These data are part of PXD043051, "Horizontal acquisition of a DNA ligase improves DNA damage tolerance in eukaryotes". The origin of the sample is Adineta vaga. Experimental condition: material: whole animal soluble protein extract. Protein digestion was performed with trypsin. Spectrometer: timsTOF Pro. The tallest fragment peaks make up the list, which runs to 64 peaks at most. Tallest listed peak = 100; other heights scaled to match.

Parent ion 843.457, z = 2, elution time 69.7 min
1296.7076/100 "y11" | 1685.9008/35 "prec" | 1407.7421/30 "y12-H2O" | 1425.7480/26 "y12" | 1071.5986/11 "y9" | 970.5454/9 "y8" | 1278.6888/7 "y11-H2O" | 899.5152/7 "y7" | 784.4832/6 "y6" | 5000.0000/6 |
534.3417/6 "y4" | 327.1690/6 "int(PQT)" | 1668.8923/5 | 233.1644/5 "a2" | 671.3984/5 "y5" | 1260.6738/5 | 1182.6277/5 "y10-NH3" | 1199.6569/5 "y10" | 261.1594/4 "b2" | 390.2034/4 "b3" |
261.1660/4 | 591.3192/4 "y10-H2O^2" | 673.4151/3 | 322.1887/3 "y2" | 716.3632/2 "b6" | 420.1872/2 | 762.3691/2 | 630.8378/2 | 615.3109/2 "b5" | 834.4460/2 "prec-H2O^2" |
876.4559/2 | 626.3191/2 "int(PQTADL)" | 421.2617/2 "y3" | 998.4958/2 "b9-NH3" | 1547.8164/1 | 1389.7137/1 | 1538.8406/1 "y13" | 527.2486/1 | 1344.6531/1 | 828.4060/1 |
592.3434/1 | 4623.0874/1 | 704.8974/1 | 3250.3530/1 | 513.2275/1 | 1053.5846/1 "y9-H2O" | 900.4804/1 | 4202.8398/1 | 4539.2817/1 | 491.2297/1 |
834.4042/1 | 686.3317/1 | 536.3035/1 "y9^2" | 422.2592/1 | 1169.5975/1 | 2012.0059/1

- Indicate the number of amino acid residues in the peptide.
  14 residues in total.

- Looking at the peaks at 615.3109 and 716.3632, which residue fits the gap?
  Gap 101.0523: threonine (T), residue mass 101.0477.

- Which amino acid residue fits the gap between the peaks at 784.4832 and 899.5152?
  The spacing of 115.0320 matches aspartate (D), whose residue mass is 115.0269.

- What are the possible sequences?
    FIEPQTADLHLVFR: 0.99

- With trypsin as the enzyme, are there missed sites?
  Zero.

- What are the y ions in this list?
  y2, y3, y4, y5, y6, y7, y8, y9, y10, y11, y12 and y13.